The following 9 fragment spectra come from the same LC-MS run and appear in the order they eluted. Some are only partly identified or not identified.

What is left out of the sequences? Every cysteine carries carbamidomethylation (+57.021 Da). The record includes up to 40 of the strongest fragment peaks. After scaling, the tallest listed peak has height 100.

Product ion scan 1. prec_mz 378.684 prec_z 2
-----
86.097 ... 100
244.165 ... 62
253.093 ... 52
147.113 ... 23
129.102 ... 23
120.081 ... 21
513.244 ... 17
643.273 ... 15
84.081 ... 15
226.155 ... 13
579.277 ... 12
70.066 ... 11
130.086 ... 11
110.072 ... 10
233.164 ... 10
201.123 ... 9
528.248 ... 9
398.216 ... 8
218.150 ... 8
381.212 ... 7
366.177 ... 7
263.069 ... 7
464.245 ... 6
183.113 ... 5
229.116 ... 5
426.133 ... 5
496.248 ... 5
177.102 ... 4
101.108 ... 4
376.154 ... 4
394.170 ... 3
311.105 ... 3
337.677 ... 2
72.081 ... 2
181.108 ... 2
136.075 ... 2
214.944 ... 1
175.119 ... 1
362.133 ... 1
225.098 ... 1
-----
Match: unidentified

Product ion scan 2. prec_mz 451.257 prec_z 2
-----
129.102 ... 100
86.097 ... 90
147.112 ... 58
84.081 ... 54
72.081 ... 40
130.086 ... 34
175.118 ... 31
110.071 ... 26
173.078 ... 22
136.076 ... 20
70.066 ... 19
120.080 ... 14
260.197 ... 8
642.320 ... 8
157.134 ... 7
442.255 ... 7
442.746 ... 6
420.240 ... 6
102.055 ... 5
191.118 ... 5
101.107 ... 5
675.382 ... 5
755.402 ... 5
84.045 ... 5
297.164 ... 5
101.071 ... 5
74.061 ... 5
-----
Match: no reliable match

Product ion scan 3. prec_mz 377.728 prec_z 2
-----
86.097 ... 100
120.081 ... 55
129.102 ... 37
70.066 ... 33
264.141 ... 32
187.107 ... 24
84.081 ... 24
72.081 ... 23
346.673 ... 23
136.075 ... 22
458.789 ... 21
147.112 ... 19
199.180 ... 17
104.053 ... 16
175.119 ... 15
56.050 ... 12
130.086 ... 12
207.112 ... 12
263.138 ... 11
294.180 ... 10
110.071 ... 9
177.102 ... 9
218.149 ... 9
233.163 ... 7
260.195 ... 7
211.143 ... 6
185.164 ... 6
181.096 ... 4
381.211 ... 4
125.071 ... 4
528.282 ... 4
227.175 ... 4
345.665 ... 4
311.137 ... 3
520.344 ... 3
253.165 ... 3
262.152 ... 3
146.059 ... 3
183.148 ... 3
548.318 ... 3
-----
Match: no confident match

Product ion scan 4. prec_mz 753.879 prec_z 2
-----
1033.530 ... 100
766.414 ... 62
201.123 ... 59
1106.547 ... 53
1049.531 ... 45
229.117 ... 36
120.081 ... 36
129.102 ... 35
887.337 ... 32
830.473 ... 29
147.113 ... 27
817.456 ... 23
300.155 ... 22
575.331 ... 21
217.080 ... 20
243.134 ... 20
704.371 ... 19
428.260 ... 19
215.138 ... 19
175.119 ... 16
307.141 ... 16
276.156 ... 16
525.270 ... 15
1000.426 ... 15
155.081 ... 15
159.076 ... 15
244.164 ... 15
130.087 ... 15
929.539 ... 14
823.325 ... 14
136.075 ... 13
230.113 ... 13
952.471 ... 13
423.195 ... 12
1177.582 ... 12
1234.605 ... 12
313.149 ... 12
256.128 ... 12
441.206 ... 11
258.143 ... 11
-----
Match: ISEGKCAISDAVEK - 70%
Labelled peaks: 201.123 (b2), 129.102 (y1-18), 147.113 (y1), 276.156 (y2), 130.087 (y1-17), 1177.582 (y11), 258.143 (y2-18)

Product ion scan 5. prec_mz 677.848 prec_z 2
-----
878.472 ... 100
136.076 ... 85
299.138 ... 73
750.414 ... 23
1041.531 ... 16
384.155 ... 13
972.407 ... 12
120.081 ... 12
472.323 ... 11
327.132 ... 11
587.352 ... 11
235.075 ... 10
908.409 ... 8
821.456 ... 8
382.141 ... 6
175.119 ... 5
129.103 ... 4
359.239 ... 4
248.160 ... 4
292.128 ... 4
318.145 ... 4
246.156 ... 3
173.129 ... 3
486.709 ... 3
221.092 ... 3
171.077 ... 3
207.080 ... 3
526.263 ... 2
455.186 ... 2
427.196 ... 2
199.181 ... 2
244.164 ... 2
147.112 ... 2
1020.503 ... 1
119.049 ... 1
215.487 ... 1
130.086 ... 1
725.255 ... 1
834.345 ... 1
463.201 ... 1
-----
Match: no reliable match

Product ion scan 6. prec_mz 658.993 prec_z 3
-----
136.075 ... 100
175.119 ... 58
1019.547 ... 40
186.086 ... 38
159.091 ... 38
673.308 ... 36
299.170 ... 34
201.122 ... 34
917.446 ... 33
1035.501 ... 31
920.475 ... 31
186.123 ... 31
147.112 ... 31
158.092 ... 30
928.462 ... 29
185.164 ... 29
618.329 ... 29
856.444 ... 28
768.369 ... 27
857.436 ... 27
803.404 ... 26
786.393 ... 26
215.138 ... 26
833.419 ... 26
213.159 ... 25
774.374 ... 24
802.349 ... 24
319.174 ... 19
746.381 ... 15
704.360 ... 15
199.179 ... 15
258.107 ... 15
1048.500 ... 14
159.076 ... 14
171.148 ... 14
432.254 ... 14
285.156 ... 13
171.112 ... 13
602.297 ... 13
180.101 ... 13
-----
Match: unidentified

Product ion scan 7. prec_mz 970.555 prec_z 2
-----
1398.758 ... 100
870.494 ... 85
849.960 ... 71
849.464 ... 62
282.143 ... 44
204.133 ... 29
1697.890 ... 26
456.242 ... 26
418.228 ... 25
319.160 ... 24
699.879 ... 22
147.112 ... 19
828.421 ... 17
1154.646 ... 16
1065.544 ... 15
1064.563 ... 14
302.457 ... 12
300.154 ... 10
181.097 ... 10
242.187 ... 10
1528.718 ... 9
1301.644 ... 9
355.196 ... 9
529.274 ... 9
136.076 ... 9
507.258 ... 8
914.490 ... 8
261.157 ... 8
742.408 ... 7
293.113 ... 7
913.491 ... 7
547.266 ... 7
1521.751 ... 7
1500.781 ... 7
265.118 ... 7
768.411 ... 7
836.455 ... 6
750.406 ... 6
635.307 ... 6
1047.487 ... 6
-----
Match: unknown
Seems to contain ions of: IKPTTPFGQVPILEVDGK [z=2] - 147.112 (y1), 204.133 (y2), 242.187 (b2), 319.160 (y3), 418.228 (y4), 870.494 (y8), 1154.646 (y11), 1398.758 (y13)

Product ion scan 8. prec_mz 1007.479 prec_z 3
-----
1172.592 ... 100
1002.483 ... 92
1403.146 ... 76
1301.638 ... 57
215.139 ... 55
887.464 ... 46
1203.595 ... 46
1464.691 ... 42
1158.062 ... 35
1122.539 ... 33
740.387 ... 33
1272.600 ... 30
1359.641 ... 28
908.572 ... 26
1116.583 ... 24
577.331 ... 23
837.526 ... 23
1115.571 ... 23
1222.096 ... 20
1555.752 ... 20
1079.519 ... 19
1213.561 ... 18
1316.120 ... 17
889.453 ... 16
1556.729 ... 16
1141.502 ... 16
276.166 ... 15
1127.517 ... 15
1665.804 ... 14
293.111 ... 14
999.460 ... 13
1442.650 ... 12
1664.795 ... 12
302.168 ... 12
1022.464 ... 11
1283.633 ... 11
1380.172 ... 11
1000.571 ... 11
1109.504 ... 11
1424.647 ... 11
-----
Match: none found

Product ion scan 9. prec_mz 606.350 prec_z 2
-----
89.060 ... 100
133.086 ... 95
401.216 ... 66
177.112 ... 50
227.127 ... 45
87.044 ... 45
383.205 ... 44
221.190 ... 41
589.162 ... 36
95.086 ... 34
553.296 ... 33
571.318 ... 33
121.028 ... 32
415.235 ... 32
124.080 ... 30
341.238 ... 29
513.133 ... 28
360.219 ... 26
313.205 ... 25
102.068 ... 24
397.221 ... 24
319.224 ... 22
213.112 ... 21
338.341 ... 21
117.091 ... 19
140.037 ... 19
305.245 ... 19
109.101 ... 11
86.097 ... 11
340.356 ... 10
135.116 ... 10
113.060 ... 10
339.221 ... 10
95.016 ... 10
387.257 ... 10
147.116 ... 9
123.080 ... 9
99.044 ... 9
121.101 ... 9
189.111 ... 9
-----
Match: unassigned

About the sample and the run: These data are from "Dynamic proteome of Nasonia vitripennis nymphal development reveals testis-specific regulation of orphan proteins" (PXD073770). The biological material was derived from Nasonia vitripennis. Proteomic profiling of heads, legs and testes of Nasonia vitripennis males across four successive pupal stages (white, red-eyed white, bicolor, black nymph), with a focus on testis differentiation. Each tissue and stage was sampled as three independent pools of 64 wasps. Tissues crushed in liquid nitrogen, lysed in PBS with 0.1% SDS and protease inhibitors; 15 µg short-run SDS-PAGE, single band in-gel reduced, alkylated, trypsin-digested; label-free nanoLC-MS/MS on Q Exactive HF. Digestion was done with trypsin. Source instrument: Q Exactive HF.